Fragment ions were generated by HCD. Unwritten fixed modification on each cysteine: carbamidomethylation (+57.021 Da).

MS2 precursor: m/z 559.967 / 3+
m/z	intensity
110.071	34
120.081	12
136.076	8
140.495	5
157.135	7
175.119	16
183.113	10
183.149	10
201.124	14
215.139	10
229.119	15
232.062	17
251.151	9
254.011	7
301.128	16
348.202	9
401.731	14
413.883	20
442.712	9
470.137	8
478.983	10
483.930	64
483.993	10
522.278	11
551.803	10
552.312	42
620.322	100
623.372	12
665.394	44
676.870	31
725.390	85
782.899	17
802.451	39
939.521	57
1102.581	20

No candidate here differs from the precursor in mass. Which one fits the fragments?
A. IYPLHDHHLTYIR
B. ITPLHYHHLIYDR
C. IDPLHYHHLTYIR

C = IDPLHYHHLTYIR.

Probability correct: 0.99
Fragment ions:
110.071: immonium H
136.076: immonium Y
175.119: y1
201.124: a2
215.139: internal LT
229.119: b2
251.151: internal LH
301.128: internal HY
348.202: internal PLH
401.731: y6^2+
483.930: y11^3+
551.803: y8^2+
552.312: y4
620.322: y9^2+
665.394: y5
676.870: y10^2+
725.390: y11^2+
782.899: y12^2+
802.451: y6
939.521: y7
1102.581: y8